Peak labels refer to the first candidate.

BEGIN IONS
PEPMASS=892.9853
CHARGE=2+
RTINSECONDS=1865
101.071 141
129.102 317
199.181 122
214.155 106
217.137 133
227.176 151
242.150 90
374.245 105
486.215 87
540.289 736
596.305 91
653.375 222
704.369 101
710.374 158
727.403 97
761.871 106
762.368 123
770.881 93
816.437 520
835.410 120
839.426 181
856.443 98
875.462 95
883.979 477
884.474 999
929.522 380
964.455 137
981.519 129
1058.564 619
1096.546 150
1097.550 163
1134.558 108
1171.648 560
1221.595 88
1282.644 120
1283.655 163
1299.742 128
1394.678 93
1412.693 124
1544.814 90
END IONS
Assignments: p-NH3^2+ = 884.474, y(5) = 540.289, y(9) = 1058.564, y(10) = 1171.648, y(7) = 816.437, p-H2O^2+ = 883.979, y(8) = 929.522, y(6) = 653.375, b(6)-NH3 = 710.374, a(1) = 101.071, y(11) = 1299.742, a(2) = 214.155, b(7) = 856.443, b(6) = 727.403, b(5)-H2O = 596.305, b(2) = 242.150, b(4) = 486.215
Top candidate: QLDEKLEIYIPNGPR
Probability: 99%
Mods: none | Elemental formula: C80H129N21O25 | Calculated mass: 1783.9468 Da | Error: +5.2 ppm | Explained intensity: 65% | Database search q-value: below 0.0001 | Species: Cellulophaga lytica | Observed mass: 1783.956 Da | Residues whose order the peaks leave open: Q1-L2, D3-E4, P11-R15

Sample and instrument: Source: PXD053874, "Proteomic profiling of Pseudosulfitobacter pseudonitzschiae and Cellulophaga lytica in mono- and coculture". The study's record names Cellulophaga lytica and Pseudosulfitobacter pseudonitzschiae. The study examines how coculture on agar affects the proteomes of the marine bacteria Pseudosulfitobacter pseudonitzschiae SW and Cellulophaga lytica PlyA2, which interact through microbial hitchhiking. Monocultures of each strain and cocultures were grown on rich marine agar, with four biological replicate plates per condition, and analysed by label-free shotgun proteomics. Cells harvested from RMAR agar plates, lysed in SDS/DTT buffer by sonication, digested using protein aggregation capture on microparticles; nano-LC (nLC1000) Orbitrap Exploris 480 data-dependent MS/MS, label-free quantification with MaxQuant. Protease used: trypsin. The spectra come from Orbitrap Exploris 480, and fragmentation was by HCD.